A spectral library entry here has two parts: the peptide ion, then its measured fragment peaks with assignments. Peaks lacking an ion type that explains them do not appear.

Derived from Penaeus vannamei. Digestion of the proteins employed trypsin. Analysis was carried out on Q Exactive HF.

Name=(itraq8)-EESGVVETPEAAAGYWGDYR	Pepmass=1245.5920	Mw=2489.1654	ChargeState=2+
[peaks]
- m/z 112.087 (2) R-NH3 immonium
- m/z 136.075 (5) Y immonium
- m/z 157.097 (3) internal-GV
- m/z 158.093 (3) y1-NH3
- m/z 159.091 (4) W immonium
- m/z 175.118 (15) y1
- m/z 227.103 (2) internal-PE
- m/z 298.139 (4) internal-PEA
- m/z 321.155 (8) y2-NH3
- m/z 338.181 (100) y2
- m/z 359.134 (2) internal-WGD
- m/z 406.256 (3) a1
- m/z 434.248 (43) b1
- m/z 493.201 (2) y4-NH3
- m/z 510.224 (5) y4
- m/z 535.296 (7) a2
- m/z 563.293 (23) b2
- m/z 622.329 (5) a3
- m/z 632.307 (4) b3-H2O
- m/z 650.322 (11) b3
- m/z 679.272 (2) y5-NH3
- m/z 689.336 (7) b4-H2O
- m/z 696.305 (4) y5
- m/z 707.344 (25) b4
- m/z 778.416 (17) a5
- m/z 806.414 (30) b5
- m/z 905.482 (16) b6
- m/z 916.395 (4) y7
- m/z 987.429 (5) y8
- m/z 1034.528 (16) b7
- m/z 1058.473 (5) y9
- m/z 1117.564 (6) b8-H2O
- m/z 1129.510 (10) y10
- m/z 1135.577 (8) b8
- m/z 1237.094 (3) precursor-NH3 2+
- m/z 1355.600 (18) y12
- m/z 1456.640 (7) y13
- m/z 1585.675 (6) y14
- m/z 1684.751 (7) y15
- m/z 1840.828 (4) y17
- m/z 1927.862 (4) y18
- m/z 2038.879 (2) y19-H2O
- m/z 2056.916 (3) y19
Probability correct: 99%

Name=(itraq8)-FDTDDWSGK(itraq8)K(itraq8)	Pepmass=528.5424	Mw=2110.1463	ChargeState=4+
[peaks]
- m/z 159.091 (100) W immonium
- m/z 305.209 (44) whole tag
- m/z 451.316 (69) y1
- m/z 470.821 (42) y3 2+
- m/z 514.337 (58) y4 2+
- m/z 567.306 (31) b2
- m/z 607.379 (12) y5 2+
- m/z 783.385 (10) b4
- m/z 898.405 (35) b5
Probability correct: 99%

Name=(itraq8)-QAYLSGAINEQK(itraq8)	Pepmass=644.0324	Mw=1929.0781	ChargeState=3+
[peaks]
- m/z 101.071 (6) Q immonium
- m/z 102.055 (6) E immonium
- m/z 136.076 (47) Y immonium
- m/z 145.061 (5) internal-SG
- m/z 216.098 (15) internal-SGA
- m/z 226.082 (11) internal-NE-H2O
- m/z 228.134 (10) internal-IN
- m/z 244.093 (13) internal-NE
- m/z 433.267 (36) b1
- m/z 451.315 (100) y1
- m/z 504.305 (55) b2
- m/z 561.361 (11) y2-H2O
- m/z 562.347 (24) y2-NH3
- m/z 579.375 (30) y2
- m/z 639.377 (12) a3
- m/z 667.369 (70) b3
- m/z 690.407 (13) y3-H2O
- m/z 708.426 (30) y3
- m/z 780.454 (31) b4
- m/z 804.442 (6) y4-H2O
- m/z 805.432 (14) y4-NH3
- m/z 822.459 (39) y4
- m/z 867.485 (13) b5
- m/z 906.491 (11) b6-H2O
- m/z 918.518 (6) y5-NH3
- m/z 924.509 (39) b6
- m/z 967.549 (13) a7
- m/z 995.545 (79) b7
- m/z 1108.628 (9) b8
Probability correct: 99%

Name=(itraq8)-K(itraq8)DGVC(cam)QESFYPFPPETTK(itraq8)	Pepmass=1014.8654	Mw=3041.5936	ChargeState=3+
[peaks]
- m/z 136.075 (13) Y immonium
- m/z 157.097 (7) internal-GV
- m/z 217.135 (13) internal-PF-CO
- m/z 245.128 (9) internal-PF
- m/z 261.123 (5) internal-YP
- m/z 305.208 (20) whole tag
- m/z 324.154 (9) internal-PPE
- m/z 426.770 (18) b2 2+
- m/z 440.258 (14) y5 2+
- m/z 451.315 (33) y1
- m/z 488.782 (100) y6 2+
- m/z 552.362 (10) y2
- m/z 584.831 (8) b5 2+
- m/z 648.860 (19) b6 2+
- m/z 653.409 (15) y3
- m/z 713.382 (41) b7 2+
- m/z 737.507 (12) b1
- m/z 747.894 (43) b8-H2O 2+
- m/z 756.897 (56) b8 2+
- m/z 782.451 (7) y4
- m/z 821.427 (40) b9-H2O 2+
- m/z 830.431 (40) b9 2+
- m/z 852.539 (26) b2
- m/z 879.511 (27) y5
- m/z 903.451 (5) b10-NH3 2+
- m/z 911.962 (35) b10 2+
- m/z 976.558 (88) y6
- m/z 1008.622 (5) b4
- m/z 1220.685 (28) y8
- m/z 1383.733 (7) y9
- m/z 1822.893 (5) b10
Probability correct: 99%